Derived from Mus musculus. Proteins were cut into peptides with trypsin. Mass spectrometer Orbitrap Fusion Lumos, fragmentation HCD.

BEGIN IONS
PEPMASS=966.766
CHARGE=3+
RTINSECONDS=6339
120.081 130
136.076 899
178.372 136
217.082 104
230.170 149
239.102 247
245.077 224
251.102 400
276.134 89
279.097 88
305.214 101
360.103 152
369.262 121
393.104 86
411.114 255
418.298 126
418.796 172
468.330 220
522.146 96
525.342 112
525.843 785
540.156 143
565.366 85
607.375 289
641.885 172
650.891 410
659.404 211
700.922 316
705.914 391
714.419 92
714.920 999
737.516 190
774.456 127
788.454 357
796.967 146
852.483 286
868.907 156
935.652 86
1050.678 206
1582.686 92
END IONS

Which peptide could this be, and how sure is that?
(tmtpro)-K(tmtpro)VVDYSQFQES(ph)DDADEDYG
ID confidence: good, 90%
Next best: (tmtpro)-K(tmtpro)VVDYSQFQESDDADEDY(ph)G [speculative, 5%]
The peaks do not settle the modification site.

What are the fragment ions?
y2 (239.102); b1 (737.516); b1(2+) (369.262); b2(2+) (418.796); b3 (935.652); b3(2+) (468.330); b4 (1050.678); b4(2+) (525.843); b5(2+) (607.375); b6(2+) (650.891); b7(2+) (714.920); b8(2+) (788.454); b9(2+) (852.483); b6-18(2+) (641.885); b7-18(2+) (705.914); int DE-28 (217.082); int DE (245.077); int YS (251.102); int QF (276.134); int DY (279.097); int DED (360.103); imm. F (120.081); imm. Y (136.076); whole tag (305.214)

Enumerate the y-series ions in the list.
y2.

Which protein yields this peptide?
Nuclear ubiquitous casein and cyclin-dependent kinase substrate 1 (Nucks1, Q80XU3), residues 9 to 27.